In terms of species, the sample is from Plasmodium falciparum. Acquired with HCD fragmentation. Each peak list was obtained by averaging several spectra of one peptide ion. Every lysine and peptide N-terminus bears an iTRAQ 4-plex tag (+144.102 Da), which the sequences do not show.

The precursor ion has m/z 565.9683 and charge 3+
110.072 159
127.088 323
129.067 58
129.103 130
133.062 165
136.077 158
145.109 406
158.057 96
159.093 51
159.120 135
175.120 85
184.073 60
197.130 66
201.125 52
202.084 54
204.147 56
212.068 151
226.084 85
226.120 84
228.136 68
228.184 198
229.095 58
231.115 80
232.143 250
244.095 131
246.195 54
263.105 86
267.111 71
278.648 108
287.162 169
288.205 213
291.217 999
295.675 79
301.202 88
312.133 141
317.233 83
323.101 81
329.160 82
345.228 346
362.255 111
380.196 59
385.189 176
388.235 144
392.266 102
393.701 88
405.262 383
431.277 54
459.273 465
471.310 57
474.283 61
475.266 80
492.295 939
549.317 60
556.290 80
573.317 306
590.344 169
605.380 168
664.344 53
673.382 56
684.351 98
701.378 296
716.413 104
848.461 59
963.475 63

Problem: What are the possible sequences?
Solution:
1. SINNQFDQISNK (prob. 0.99)

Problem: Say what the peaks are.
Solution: 291.217: y1, 492.295: y3, 459.273: b3, 145.109: cleaved tag, 405.262: y2, 345.228: b2, 573.317: b4, 701.378: b5, 232.143: b1, 605.380: y4, 388.235: y2-NH3, 244.095: internal DQ, 716.413: y5-NH3, 684.351: b5-NH3, 263.105: internal FD, 317.233: a2, 556.290: b4-NH3, 475.266: y3-NH3, 228.136: internal IN, 963.475: b7, 474.283: y3-H2O, 184.073: internal SN-H2O, 848.461: prec^2+, 229.095: internal NN, 204.147: a1, 673.382: a5, 431.277: a3, 202.084: internal SN, 201.125: internal IS

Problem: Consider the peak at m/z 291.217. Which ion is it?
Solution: m/z 291.217 is labelled y1, which refers to the last residue (K), charge 1+.

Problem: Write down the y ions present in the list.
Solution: y1, y2, y3 and y4.